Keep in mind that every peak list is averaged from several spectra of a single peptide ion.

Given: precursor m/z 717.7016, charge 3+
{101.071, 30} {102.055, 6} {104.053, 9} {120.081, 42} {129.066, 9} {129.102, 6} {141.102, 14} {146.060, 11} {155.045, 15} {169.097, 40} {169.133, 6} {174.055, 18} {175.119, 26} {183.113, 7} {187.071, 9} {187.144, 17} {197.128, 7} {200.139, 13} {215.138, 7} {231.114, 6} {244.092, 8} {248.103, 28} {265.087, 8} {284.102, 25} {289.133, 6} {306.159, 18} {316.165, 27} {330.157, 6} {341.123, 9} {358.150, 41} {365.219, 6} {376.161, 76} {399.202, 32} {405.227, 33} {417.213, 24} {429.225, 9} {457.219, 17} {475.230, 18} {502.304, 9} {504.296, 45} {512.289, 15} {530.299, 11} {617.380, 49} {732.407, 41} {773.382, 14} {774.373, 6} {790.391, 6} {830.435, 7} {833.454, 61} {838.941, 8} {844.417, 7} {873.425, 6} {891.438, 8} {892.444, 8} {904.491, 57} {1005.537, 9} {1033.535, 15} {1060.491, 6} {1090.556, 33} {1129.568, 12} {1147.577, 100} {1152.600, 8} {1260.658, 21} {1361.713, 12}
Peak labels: 101.071: Q immonium; 102.055: E immonium; 104.053: M immonium; 120.081: F immonium; 141.102: int PA-CO; 169.097: int PA; 169.133: int VP-CO; 175.119: y1; 187.071: int GE; 187.144: int TL-CO; 197.128: int VP; 215.138: int TL; 231.114: int VM; 244.092: int GGE; 248.103: b2; 289.133: y2-NH3; 306.159: y2; 316.165: int PAF; 358.150: b3-H2O; 376.161: b3; 405.227: y3; 417.213: int PAFT; 457.219: b4-H2O; 475.230: b4; 504.296: y4; 530.299: int PAFTL; 617.380: y5; 732.407: y6; 790.391: b7; 833.454: y7; 838.941: y16++; 873.425: b8-H2O; 891.438: b8; 892.444: b8 iso1; 904.491: y8; 1033.535: y9; 1090.556: y10; 1129.568: y11-H2O; 1147.577: y11; 1260.658: y12; 1361.713: y13
Potential peptides:
1. GW[+3.9949]QVPAFTLGGEATDIVVMR, 99%
Calculated mass: 2150.0830 Da
Cleavages seen: 16 of 19
Order taken from the database: G1-W2, P5-F7

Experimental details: This sample is of Escherichia coli origin. Fragment ions were generated by HCD.